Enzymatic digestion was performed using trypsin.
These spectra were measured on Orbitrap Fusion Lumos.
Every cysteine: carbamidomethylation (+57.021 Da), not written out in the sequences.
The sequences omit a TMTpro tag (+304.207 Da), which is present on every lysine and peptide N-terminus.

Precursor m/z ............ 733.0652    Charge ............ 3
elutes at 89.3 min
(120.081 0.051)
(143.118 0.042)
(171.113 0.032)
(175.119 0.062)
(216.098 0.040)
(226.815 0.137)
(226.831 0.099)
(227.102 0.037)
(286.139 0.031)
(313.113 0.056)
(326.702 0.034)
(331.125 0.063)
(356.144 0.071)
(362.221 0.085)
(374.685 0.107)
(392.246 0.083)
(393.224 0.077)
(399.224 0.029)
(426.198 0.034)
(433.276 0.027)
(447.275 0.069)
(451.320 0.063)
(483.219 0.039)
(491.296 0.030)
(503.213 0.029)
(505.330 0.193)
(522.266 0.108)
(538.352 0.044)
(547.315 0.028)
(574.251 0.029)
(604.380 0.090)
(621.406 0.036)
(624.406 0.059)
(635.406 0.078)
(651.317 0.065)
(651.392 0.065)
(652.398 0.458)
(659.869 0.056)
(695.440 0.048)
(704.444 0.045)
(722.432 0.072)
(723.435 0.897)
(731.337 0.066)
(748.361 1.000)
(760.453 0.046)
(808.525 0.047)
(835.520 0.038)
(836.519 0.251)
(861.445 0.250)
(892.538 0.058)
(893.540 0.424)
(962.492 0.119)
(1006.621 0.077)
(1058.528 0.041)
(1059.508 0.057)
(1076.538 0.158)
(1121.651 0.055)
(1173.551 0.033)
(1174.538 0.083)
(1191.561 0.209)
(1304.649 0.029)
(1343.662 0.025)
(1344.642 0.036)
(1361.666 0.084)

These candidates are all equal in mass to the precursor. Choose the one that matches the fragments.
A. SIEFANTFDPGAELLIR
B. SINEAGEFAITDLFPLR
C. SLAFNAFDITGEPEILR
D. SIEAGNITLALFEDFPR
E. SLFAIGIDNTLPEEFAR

E.

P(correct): 99%
Fragment assignments:
m/z 120.08: imm F
m/z 143.12: int. IG-CO
m/z 171.11: int. IG
m/z 175.12: y1+
m/z 216.10: int. NT
m/z 227.10: int. PE
m/z 286.14: int. GID
m/z 313.11: int. DNT-H2O
m/z 331.13: int. DNT
m/z 356.14: int. PEE
m/z 374.69: y6++
m/z 392.25: b1+
m/z 393.22: y3+
m/z 399.22: int. IGID
m/z 503.21: int. PEEF
m/z 505.33: b2+
m/z 522.27: y4+
m/z 574.25: int. PEEFA
m/z 624.41: a3+
m/z 652.40: b3+
m/z 695.44: a4+
m/z 723.44: b4+
m/z 731.34: y6-NH3+
m/z 748.36: y6+
m/z 808.53: a5+
m/z 836.52: b5+
m/z 861.45: y7+
m/z 893.54: b6+
m/z 962.49: y8+
m/z 1006.62: b7+
m/z 1058.53: y9-H2O+
m/z 1059.51: y9-NH3+
m/z 1076.54: y9+
m/z 1121.65: b8+
m/z 1173.55: y10-H2O+
m/z 1174.54: y10-NH3+
m/z 1191.56: y10+
m/z 1304.65: y11+
m/z 1343.66: y12-H2O+
m/z 1344.64: y12-NH3+
m/z 1361.67: y12+